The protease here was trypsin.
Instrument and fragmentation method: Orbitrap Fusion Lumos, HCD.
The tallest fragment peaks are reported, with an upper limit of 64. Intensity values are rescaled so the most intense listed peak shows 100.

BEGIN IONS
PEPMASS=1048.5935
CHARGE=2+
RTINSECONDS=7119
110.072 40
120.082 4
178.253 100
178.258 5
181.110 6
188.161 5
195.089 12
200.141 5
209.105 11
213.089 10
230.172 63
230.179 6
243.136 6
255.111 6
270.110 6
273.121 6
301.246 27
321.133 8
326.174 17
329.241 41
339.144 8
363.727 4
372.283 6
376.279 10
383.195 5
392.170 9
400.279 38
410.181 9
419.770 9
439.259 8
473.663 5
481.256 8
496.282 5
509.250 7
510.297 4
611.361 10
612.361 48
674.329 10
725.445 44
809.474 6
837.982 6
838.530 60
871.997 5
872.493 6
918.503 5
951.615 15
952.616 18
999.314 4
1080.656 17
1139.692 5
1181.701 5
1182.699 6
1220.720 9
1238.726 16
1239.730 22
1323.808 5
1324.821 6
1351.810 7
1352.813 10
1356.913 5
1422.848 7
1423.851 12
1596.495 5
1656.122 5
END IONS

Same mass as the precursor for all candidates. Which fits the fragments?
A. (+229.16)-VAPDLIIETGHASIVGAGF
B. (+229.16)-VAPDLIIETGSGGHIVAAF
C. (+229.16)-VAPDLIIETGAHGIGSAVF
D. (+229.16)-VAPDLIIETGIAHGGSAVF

Final answer: D, (+229.16)-VAPDLIIETGIAHGGSAVF.

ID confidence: high, 99%
Fragment ions:
230.172,whole tag
838.530,b6
612.361,b4
725.445,b5
329.241,b1
110.072,H immonium
400.279,b2
301.246,a1
1239.730,b10 isotope
952.616,b7 isotope
1080.656,b8
326.174,PDL internal
1238.726,b10
951.615,b7
195.089,HG internal
209.105,AH internal
674.329,y7
1352.813,b11 isotope
213.089,PD internal
1220.720,b10-H2O
339.144,HGGS internal
439.259,PDLI internal
1422.848,b12
1351.810,b11
1182.699,b9 isotope
372.283,a2
872.493,b16-H2O^2 isotope
273.121,GGSA internal
243.136,IE internal
181.110,AH-CO internal
1324.821,a11 isotope
1181.701,b9
871.997,b16-H2O^2
1323.808,a11
120.082,F immonium